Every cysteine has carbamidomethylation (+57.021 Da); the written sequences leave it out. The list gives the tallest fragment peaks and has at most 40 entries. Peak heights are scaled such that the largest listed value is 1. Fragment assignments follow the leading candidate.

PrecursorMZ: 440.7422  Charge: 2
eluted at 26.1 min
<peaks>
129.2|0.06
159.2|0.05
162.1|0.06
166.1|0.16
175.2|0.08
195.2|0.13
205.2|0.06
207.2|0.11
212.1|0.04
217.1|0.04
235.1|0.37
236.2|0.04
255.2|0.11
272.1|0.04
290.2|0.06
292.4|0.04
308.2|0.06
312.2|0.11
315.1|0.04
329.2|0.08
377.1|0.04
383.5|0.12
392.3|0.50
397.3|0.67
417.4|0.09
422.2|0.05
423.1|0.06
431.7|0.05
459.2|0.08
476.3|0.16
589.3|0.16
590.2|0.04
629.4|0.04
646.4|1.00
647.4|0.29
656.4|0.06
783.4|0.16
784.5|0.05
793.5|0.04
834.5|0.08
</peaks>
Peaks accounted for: 175.2 is y1 +R | 272.1 is y2 +P | 329.2 is y3 +G | 476.3 is y4 +F | 589.3 is y5 +I | 646.4 is y6 +G | 783.4 is y7 +H | 392.3 is y7(2+) | 235.1 is b2 +PH | 255.2 is y2-NH3 | 312.2 is y3-NH3 | 459.2 is y4-NH3 | 629.4 is y6-NH3 | 217.1 is b2-H2O | 207.2 is a2 | 590.2 is y5 isotope | 647.4 is y6 isotope | 784.5 is y7 isotope
Best candidate: PHGIFGPR
Probability: 99%
Modifications: none
Error: -1.9 ppm
Explained intensity: 62%
Bond coverage: 7 of 7
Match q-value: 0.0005
Source protein: Sterol-4-alpha-carboxylate 3-dehydrogenase, decarboxylating (NSDHL, Q15738)
Protein positions: 200-207
Organism: Homo sapiens
Measured neutral mass: 879.470 Da
Residues the ladder does not order: none

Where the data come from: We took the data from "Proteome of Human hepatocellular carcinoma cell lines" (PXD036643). Organism: Homo sapiens. Cleavage enzyme: trypsin. Acquired on Q Exactive HF with HCD. Fragment masses are of low resolution, good to about 0.5 m/z.